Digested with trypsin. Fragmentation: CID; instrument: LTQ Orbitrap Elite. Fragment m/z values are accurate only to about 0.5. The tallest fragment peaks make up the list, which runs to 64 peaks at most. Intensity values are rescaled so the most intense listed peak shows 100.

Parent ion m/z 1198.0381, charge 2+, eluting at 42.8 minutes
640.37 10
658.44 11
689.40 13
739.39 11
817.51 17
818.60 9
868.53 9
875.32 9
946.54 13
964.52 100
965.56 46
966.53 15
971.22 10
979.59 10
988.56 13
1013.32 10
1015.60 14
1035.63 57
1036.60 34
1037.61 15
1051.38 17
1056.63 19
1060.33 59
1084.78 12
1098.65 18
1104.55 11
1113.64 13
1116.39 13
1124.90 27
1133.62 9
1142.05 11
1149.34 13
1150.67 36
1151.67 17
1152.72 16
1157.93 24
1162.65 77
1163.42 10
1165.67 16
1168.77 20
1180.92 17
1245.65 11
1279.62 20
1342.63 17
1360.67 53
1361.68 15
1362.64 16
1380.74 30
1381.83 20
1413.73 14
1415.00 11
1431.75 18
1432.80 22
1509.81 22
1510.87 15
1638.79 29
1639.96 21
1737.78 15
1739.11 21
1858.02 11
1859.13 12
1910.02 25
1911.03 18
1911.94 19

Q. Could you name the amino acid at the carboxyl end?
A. Glutamate (E)

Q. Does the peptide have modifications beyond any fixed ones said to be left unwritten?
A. No modifications to list.

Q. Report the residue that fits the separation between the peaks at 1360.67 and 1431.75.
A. For a gap of 71.08, the match is alanine (A), with residue mass 71.04.

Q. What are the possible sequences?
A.
- LGISDGDVEETEDAPKSLFDEE - 99%

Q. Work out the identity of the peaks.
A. 640.37 = b7-H2O, 658.44 = b7, 739.39 = y6, 868.53 = b9-H2O, 946.54 = y8-H2O or y17-H2O(2+), 964.52 = y8, 965.56 = y8 iso1, 1013.32 = y18(2+), 1015.60 = b10, 1035.63 = y9, 1036.60 = y9 iso1, 1056.63 = y19(2+), 1060.33 = b20(2+), 1098.65 = b11-H2O, 1133.62 = y10-NH3, 1150.67 = y10, 1151.67 = y10 iso1, 1245.65 = b12, 1279.62 = y11, 1342.63 = b13-H2O, 1360.67 = b13, 1361.68 = b13 iso1, 1380.74 = y12, 1381.83 = y12 iso1, 1413.73 = b14-H2O, 1431.75 = b14, 1509.81 = y13, 1510.87 = y13 iso1, 1638.79 = y14, 1639.96 = y14 iso1, 1737.78 = y15, 1910.02 = y17, 1911.03 = y17 iso1

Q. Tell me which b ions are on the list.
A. b7, b10, b12, b13, b14 and b20.

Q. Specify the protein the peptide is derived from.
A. Protein RecA (recA, P68845), residues 326 to 347; number of other genes with the same peptide: 1.

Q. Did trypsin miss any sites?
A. 1, on the C-terminal side of K16.

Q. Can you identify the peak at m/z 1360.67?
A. Peak at m/z 1360.67, assigned b13: the first 13 residues (LGISDGDVEETED), charge 1+.